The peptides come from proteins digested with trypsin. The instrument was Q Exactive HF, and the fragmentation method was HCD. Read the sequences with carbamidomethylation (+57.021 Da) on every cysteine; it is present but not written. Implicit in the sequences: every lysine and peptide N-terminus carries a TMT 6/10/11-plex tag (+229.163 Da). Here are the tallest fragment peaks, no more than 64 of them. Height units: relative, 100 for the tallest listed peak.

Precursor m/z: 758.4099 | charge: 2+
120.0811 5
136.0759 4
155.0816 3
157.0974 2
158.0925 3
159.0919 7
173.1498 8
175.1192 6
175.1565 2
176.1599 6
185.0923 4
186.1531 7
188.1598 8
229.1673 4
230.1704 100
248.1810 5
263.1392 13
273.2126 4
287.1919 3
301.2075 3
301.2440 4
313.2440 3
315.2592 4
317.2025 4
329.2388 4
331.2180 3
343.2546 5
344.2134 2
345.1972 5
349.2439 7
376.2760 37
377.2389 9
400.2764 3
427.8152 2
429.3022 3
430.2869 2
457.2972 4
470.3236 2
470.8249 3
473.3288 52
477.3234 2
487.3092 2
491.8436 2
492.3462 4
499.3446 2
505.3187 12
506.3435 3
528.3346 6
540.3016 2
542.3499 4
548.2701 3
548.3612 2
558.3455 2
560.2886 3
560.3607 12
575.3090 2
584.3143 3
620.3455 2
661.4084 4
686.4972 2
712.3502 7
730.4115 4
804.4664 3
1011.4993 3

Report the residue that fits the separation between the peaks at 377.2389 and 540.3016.
Observed difference: 163.0627. Matching residue: tyrosine (Y). Residue mass: 163.0633.

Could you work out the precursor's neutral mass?
1514.805 Da. Working: subtract the proton mass 1.00728 from the m/z, then multiply by 2.

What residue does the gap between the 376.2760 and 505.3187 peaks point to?
Between the peaks lies a gap of 129.0427, matching glutamate (E), for which the residue mass is 129.0426.

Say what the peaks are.
120.0811  imm F
136.0759  imm Y
230.1704  tag ion
349.2439  a1
376.2760  y1
377.2389  b1
487.3092  y2-H2O
505.3187  y2
540.3016  b2
620.3455  y3
712.3502  b4
804.4664  y5
1011.4993  b7

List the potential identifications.
FYGDALDEK 0.99